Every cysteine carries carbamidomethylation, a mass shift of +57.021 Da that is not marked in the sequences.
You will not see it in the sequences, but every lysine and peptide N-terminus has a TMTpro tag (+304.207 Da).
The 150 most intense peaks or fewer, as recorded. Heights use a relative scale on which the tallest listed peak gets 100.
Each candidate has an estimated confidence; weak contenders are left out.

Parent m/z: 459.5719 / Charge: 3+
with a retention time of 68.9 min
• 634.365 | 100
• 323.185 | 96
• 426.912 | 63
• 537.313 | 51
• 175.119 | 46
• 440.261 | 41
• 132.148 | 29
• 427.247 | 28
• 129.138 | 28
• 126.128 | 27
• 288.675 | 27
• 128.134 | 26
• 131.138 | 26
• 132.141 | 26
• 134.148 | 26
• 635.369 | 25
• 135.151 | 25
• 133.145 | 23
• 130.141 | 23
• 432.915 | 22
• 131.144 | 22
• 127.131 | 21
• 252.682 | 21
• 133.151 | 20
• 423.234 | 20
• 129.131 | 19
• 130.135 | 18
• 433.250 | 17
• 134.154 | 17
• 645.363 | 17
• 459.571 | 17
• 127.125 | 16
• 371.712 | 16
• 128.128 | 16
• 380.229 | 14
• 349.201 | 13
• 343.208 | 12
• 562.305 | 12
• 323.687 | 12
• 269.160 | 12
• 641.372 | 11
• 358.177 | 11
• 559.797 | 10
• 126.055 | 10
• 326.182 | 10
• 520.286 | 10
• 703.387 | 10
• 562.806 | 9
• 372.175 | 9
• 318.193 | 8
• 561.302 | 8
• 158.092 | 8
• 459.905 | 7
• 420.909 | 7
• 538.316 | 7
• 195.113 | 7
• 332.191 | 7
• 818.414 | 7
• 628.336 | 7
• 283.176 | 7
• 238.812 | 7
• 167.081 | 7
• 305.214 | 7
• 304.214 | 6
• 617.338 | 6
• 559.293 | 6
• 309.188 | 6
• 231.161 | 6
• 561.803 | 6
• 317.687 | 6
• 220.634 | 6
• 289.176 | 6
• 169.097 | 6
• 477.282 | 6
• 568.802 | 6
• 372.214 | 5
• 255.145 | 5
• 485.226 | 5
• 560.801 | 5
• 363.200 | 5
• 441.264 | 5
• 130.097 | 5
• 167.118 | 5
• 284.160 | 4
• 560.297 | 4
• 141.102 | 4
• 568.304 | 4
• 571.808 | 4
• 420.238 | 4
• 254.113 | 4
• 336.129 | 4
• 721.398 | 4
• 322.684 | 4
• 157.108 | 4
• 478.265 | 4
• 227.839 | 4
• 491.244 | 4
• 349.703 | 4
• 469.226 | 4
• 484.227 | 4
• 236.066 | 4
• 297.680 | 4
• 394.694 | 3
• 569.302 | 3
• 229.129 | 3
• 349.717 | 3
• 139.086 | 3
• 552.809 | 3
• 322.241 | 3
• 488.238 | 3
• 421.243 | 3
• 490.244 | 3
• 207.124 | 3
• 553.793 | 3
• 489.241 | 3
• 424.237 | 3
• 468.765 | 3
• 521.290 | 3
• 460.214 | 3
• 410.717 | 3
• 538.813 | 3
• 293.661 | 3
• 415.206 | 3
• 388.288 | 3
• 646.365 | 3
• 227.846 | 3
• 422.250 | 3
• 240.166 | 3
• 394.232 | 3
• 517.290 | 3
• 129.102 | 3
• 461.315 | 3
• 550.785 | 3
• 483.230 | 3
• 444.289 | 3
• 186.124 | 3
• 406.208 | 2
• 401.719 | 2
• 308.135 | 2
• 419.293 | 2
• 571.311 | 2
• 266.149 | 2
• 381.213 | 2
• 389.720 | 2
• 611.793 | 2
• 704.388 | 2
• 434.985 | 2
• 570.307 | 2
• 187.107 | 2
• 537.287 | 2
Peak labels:
m/z 175.119: y1
m/z 343.208: y3
m/z 440.261: y4
m/z 220.634: y4++
m/z 537.313: y5
m/z 269.160: y5++
m/z 634.365: y6
m/z 317.687: y6++
m/z 461.315: b1
m/z 231.161: b1++
m/z 288.675: b2++
m/z 372.175: b3++
m/z 469.226: b5++
m/z 157.108: y1-H2O
m/z 158.092: y1-NH3
m/z 229.129: y2-NH3
m/z 326.182: y3-NH3
m/z 422.250: y4-H2O
m/z 423.234: y4-NH3
m/z 520.286: y5-NH3
m/z 617.338: y6-NH3
m/z 703.387: y7-H3PO4
m/z 818.414: y8-H3PO4
m/z 645.363: b3-H3PO4
m/z 323.185: b3-H3PO4++
m/z 371.712: b4-H3PO4++
m/z 420.238: b5-H3PO4++
m/z 468.765: b6-H3PO4++
m/z 517.290: b7-H3PO4++
m/z 552.809: b8-H3PO4++
m/z 426.912: precursor-H3PO4+++
m/z 459.571: precursor+++
m/z 141.102: int. PA-CO
m/z 167.118: int. PP-CO
m/z 169.097: int. PA
m/z 195.113: int. PP
m/z 266.149: int. PPA
m/z 363.200: int. PPPA
m/z 305.214: whole tag
m/z 126.128: tag reporter
m/z 127.125: tag reporter
m/z 127.131: tag reporter
m/z 128.128: tag reporter
m/z 128.134: tag reporter
m/z 129.131: tag reporter
m/z 129.138: tag reporter
m/z 130.135: tag reporter
m/z 130.141: tag reporter
m/z 131.138: tag reporter
m/z 131.144: tag reporter
m/z 132.141: tag reporter
m/z 132.148: tag reporter
m/z 133.145: tag reporter
m/z 133.151: tag reporter
m/z 134.148: tag reporter
m/z 134.154: tag reporter
m/z 135.151: tag reporter
m/z 289.176: b2++ iso1
m/z 323.687: b3-H3PO4++ iso1
m/z 372.214: b4-H3PO4++ iso1
m/z 424.237: y4-NH3 iso1
m/z 427.247: precursor-H3PO4+++ iso1
m/z 441.264: y4 iso1
m/z 459.905: precursor+++ iso1
m/z 521.290: y5-NH3 iso1
m/z 538.316: y5 iso1
m/z 635.369: y6 iso1
m/z 646.365: b3-H3PO4 iso1
m/z 704.388: y7-H3PO4 iso1
Rank 1: RDS(+79.97)PPPPAR [99%]
Modifications: phosphorylation on S3 | Chemical formula: C50[13C]7H95N16[15N]2O19P | Monoisotopic mass: 1375.6934 Da | Error: +0.3 ppm | Share of listed intensity explained: 74% | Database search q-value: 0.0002 | Taxon: Homo sapiens

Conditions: The sample was obtained from Homo sapiens. Protease for the digest: trypsin. Peptides were fragmented with HCD.